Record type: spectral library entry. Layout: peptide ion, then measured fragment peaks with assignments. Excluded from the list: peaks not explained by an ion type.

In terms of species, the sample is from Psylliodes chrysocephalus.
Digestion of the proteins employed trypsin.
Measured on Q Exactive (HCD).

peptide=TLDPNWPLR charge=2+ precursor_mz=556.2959
86.097 <77> Imm-L/I | 87.056 <7> Imm-N | 159.092 <5> Imm-W | 175.119 <16> y1 | 187.144 <100> a2
197.128 <5> b2-18 | 215.139 <48> b2 | 312.155 <4> b3-18 | 327.129 <2> int. DPN | 330.165 <15> b3
383.203 <5> y6-17^2 | 385.255 <17> y3 | 391.720 <18> y6^2 | 449.232 <2> y7^2 | 571.336 <9> y4
608.322 <2> int. PNWPL | 685.385 <6> y5 | 765.401 <2> y6-17 | 782.431 <62> y6 | 897.457 <25> y7
P(correct): 0.90

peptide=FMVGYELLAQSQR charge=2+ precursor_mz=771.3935
120.081 <62> Imm-F | 136.076 <60> Imm-Y | 175.119 <25> y1 | 251.121 <100> a2 | 279.117 <95> b2
320.160 <6> int. VGY | 350.134 <14> int. GYE | 356.217 <6> int. ELL | 463.217 <10> int. GYEL | 518.268 <27> y4
589.305 <68> y5 | 702.391 <59> y6 | 815.475 <46> y7 | 944.517 <53> y8 | 1107.574 <30> y9
1164.600 <99> y10 | 1263.671 <47> y11
P(correct): 0.99

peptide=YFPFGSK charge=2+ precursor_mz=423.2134
70.066 <20> Imm-P | 84.081 <3> Imm-K-17 | 120.081 <78> Imm-F | 129.102 <7> y1-18 | 130.087 <3> y1-17
136.076 <100> Imm-Y | 147.113 <11> y1 | 217.135 <3> int. FP-28 | 234.145 <2> y2 | 245.128 <2> int. FP
268.147 <8> y5^2 | 283.144 <68> a2 | 291.166 <6> y3 | 292.129 <2> int. FGS | 311.138 <9> b2
389.182 <2> int. PFGS | 438.234 <4> y4 | 517.279 <2> y5-18 | 535.286 <20> y5
P(correct): 0.98

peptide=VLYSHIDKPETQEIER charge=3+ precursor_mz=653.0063
136.076 <54> Imm-Y | 175.119 <16> y1 | 185.165 <99> a2 | 213.160 <50> b2 | 223.155 <5> int. HI-28
225.098 <18> int. SH | 227.102 <5> int. PE | 251.149 <9> int. HI | 287.135 <14> y2-17 | 338.182 <10> int. SHI
366.175 <4> int. HID | 370.150 <5> int. YSH-18 | 376.221 <9> b3 | 388.161 <26> int. YSH | 417.246 <10> y3
453.210 <5> int. SHID | 492.243 <3> y8-18^2 | 501.247 <43> y8^2 | 527.934 <26> y13^3 | 546.288 <13> y4
565.293 <10> y9^2 | 572.317 <4> a5 | 582.290 <57> y14^3 | 600.315 <5> b5 | 619.984 <39> y15^3
622.806 <14> y10^2 | 647.004 <11> p-18^3 | 647.331 <14> p-17^3 | 674.341 <17> y5 | 679.354 <26> y11^2
713.386 <5> b6 | 739.371 <3> y12-17^2 | 747.880 <46> y12^2 | 775.393 <25> y6 | 791.395 <53> y13^2
863.919 <11> y14-18^2 | 872.929 <100> y14^2 | 904.431 <9> y7 | 929.481 <21> y15^2 | 1001.488 <56> y8
1129.576 <10> y9 | 1244.613 <23> y10 | 1357.686 <9> y11
P(correct): 0.99